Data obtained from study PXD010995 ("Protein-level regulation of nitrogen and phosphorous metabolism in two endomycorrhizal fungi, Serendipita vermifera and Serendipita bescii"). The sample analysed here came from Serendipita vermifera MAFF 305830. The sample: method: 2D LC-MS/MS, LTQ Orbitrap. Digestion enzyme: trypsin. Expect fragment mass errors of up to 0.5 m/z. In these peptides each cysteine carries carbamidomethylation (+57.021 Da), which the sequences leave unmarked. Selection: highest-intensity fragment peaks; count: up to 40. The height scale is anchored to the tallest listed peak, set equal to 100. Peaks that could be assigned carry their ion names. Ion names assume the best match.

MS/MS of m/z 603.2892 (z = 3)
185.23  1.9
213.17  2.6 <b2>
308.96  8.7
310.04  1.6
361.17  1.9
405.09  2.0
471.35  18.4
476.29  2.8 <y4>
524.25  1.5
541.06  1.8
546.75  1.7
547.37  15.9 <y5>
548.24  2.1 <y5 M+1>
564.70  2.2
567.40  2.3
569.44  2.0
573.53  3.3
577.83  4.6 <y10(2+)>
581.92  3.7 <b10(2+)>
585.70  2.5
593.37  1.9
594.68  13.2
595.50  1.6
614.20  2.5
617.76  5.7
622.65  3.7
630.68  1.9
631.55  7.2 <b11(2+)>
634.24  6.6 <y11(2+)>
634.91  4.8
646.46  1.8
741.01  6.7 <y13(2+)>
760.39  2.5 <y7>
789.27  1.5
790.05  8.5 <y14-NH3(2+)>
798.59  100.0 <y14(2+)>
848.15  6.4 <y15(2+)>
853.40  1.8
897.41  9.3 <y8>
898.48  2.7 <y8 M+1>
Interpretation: LVDNVLQEDNVADGER + a sodium ion in place of a proton (+21.982 Da) (site open)
P(correct): 90%
Protein's organism: Serendipita vermifera